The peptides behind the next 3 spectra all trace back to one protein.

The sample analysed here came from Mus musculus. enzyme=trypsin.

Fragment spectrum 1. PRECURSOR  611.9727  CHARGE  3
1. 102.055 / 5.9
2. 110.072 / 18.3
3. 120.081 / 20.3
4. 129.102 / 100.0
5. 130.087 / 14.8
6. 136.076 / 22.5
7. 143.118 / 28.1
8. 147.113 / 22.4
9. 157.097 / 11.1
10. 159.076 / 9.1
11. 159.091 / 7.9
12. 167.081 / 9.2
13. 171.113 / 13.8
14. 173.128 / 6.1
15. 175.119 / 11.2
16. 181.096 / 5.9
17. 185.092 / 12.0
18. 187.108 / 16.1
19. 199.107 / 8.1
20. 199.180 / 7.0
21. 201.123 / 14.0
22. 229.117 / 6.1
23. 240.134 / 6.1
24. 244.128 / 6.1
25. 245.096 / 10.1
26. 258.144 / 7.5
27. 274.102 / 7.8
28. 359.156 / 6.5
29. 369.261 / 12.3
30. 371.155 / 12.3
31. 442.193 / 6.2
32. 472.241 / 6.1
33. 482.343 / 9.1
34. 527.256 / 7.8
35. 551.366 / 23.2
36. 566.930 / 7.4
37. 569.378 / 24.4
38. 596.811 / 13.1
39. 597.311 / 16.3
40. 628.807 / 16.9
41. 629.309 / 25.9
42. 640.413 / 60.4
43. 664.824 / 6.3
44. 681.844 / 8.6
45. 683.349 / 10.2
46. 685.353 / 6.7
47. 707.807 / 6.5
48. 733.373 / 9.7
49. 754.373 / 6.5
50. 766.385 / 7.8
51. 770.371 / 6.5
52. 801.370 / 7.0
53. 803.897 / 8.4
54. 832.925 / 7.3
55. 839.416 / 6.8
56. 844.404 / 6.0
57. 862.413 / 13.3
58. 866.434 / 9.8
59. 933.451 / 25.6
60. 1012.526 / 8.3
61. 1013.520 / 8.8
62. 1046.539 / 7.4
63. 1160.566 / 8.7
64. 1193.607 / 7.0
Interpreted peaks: 102.055 (imm(E)) | 129.102 (a1) | 130.087 (y1-NH3) | 147.113 (y1) | 157.097 (b1) | 201.123 (y2-NH3) | 244.128 (b2) | 359.156 (b3) | 472.241 (b4) | 681.844 (y12^2) | 733.373 (y6) | 770.371 (b7-H2O) | 839.416 (y15^2) | 844.404 (b15^2) | 862.413 (y7) | 933.451 (y8) | 1046.539 (y9) | 1160.566 (y10)
Call: (cam)-VSDLTTNLAEEEEKAK (confidence 85%)

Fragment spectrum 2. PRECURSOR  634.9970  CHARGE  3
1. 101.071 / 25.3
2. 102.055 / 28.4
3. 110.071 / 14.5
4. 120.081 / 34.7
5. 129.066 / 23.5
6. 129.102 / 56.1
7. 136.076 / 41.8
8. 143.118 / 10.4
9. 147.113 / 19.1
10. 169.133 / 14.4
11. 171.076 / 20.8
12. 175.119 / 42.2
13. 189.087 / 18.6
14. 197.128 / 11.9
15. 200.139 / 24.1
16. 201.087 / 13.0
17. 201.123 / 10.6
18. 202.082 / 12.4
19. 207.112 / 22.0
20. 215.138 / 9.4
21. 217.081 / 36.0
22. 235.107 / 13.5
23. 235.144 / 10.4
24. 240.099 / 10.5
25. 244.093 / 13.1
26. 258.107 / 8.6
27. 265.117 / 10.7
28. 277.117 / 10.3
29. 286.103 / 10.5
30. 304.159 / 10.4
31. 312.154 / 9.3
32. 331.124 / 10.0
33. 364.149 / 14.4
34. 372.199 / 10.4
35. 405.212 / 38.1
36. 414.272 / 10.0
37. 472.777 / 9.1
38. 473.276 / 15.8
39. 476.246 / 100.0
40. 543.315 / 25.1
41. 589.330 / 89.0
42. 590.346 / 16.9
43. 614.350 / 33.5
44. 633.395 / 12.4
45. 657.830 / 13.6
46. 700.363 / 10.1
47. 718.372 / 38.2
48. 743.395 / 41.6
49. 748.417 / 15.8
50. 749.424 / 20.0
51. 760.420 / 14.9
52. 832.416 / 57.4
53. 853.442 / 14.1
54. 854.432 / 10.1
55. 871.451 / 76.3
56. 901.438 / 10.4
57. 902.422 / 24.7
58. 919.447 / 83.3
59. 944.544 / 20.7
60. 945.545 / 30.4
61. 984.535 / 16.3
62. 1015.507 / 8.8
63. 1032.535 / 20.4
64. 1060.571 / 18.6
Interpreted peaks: 101.071 (imm(Q)) | 102.055 (imm(E)) | 175.119 (y1) | 197.128 (int. TL-H2O) | 200.139 (b2) | 201.087 (int. Q(deam)A) | 201.123 (int. LS) | 202.082 (int. SN) | 215.138 (int. TL) | 240.099 (int. EQ-H2O) | 244.093 (int. NE) | 258.107 (int. EQ) | 304.159 (y2) | 331.124 (int. SNE) | 372.199 (b7^2) | 405.212 (y3) | 414.272 (b4) | 476.246 (y4) | 543.315 (b5) | 589.330 (y5) | 614.350 (b6) | 657.830 (b12^2) | 700.363 (y6-H2O) | 718.372 (y6) | 743.395 (b7) | 832.416 (y7) | 853.442 (b8-H2O) | 854.432 (b8-NH3) | 871.451 (b8) | 901.438 (y8-H2O) | 902.422 (y8-NH3) | 919.447 (y8) | 984.535 (b9) | 1015.507 (y9-NH3) | 1032.535 (y9)
Call: KATLQ(deam)AEQLSNELATER (confidence 98%)

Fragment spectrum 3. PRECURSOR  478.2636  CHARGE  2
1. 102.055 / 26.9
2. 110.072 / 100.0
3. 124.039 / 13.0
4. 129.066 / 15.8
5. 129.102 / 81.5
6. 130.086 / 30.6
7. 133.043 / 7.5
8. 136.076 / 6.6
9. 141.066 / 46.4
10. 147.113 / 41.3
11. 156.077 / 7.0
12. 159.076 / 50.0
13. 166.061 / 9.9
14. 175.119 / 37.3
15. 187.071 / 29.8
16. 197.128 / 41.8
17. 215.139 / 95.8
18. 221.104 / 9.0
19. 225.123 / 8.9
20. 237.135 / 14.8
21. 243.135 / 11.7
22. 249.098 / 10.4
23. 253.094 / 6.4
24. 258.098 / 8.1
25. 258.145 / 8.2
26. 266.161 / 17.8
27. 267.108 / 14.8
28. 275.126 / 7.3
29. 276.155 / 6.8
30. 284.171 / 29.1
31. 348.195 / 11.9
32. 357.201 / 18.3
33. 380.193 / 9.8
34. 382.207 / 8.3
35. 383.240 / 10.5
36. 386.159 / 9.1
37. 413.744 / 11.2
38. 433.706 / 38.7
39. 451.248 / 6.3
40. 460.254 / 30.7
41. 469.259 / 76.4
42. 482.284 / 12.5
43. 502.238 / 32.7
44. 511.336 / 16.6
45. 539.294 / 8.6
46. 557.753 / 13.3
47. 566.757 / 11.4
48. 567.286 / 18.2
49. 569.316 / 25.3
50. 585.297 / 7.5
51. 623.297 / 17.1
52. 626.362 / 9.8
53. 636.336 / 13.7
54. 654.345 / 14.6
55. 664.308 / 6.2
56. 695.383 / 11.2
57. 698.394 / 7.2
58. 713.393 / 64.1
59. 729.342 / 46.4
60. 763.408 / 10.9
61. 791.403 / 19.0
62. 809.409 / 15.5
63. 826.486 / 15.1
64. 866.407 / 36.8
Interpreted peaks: 102.055 (a1) | 110.072 (imm(H)) | 129.102 (y1-H2O) | 130.086 (y1-NH3) | 147.113 (y1) | 215.139 (a2) | 225.123 (b2-H2O) | 237.135 (int. VH) | 243.135 (b2) | 266.161 (y2-H2O) | 284.171 (y2) | 348.195 (y6-H2O^2) | 357.201 (y6^2) | 383.240 (y3) | 413.744 (y7^2) | 469.259 (parent-H2O^2) | 511.336 (y4) | 626.362 (y5) | 654.345 (b6-H2O) | 695.383 (y6-H2O) | 713.393 (y6) | 791.403 (b7-H2O) | 809.409 (b7) | 826.486 (y7)
Call: ELSDKVHK (confidence 99%)

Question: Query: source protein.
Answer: Myosin-11 (Myh11, O08638).